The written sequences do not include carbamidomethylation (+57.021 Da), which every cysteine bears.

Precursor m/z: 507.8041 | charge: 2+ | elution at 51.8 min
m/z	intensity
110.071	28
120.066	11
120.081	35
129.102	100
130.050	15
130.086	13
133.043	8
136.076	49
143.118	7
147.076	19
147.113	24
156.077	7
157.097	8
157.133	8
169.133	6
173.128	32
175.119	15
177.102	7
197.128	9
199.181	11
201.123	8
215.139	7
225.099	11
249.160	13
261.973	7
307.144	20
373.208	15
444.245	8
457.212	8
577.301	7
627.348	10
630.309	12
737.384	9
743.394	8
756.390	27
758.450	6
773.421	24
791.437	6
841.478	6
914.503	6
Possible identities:
- KIPVMELGK: 90%
PTMs: none
Molecular formula: C46H83N11O12S
Calculated monoisotopic mass: 1013.5943 Da
Mass error: -0.7 ppm
Share of listed intensity explained: 31%
Bonds covered: 3 of 8
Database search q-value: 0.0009
Residues whose order the peaks leave open: K1-I2, P3-V4, M5-G8
Peak assignments: 129.10 -> y1-H2O; 130.09 -> y1-NH3; 147.11 -> y1; 577.30 -> y5; 756.39 -> y7-NH3; 773.42 -> y7

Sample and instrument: Digestion enzyme: trypsin. For these measurements the instrument was Orbitrap Exploris 480 and fragmentation was done by HCD.